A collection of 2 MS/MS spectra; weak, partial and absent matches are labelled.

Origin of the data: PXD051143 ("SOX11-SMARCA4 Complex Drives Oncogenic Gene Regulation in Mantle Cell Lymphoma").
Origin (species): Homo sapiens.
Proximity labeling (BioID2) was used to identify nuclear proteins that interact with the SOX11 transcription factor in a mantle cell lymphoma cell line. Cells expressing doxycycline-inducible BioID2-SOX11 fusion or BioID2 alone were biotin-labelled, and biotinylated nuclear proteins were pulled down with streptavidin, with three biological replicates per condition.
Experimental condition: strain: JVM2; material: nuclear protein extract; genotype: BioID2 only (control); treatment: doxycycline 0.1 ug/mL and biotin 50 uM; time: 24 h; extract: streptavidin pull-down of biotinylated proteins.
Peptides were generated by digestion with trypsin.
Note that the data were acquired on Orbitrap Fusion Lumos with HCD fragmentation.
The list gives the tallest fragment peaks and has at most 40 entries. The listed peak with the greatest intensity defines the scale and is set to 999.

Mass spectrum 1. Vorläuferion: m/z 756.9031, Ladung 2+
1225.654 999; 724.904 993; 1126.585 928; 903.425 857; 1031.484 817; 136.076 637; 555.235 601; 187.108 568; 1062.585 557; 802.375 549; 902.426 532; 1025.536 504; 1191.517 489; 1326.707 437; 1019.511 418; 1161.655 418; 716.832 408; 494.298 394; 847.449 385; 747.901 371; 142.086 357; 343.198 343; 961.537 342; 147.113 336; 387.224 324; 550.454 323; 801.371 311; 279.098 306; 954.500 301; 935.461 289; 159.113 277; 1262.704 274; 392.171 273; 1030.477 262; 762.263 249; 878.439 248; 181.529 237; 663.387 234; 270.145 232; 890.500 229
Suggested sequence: K(cm)TVTAM(ox)DVVYALK
ID confidence: 75%
Other possibilities: other (prob. 25%)
Assigned peaks: y1 (147.113), y4 (494.298), y8 (954.500), y9 (1025.536), y10 (1126.585), y11 (1225.654), y12 (1326.707), b3 (387.224), b9 (1019.511), y8-CH4SO (890.500), y9-CH4SO (961.537), y10-CH4SO (1062.585), y11-CH4SO (1161.655), y12-CH4SO (1262.704), b2-H2O (270.145), b8-H2O (902.426), a1 (159.113), p-CH4SO(2+) (724.904), p-H2O(2+) (747.901), imm(Y) (136.076)

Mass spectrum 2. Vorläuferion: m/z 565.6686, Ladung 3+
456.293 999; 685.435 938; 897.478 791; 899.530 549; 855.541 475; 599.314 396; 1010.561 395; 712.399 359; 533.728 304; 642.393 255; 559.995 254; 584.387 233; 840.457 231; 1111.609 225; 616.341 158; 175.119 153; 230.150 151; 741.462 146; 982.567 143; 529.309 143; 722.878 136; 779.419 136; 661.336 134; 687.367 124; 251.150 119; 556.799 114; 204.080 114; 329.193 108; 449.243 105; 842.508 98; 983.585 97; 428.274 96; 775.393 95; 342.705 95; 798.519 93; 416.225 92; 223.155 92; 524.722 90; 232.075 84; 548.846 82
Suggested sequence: VLRDN(deam)IQGITKPAIR
ID confidence: 95%
Protein: Histone H4 (H4C1, P62805)
Assigned peaks: y1 (175.119), y4 (456.293), y5 (584.387), y6 (685.435), y7 (798.519), y8 (855.541), y8(2+) (428.274), y10(2+) (548.846), b5 (599.314), b6 (712.399), b7 (840.457), b8 (897.478), b8(2+) (449.243), b9 (1010.561), b10 (1111.609), a9 (982.567), p-NH3(3+) (559.995), internal TK (230.150)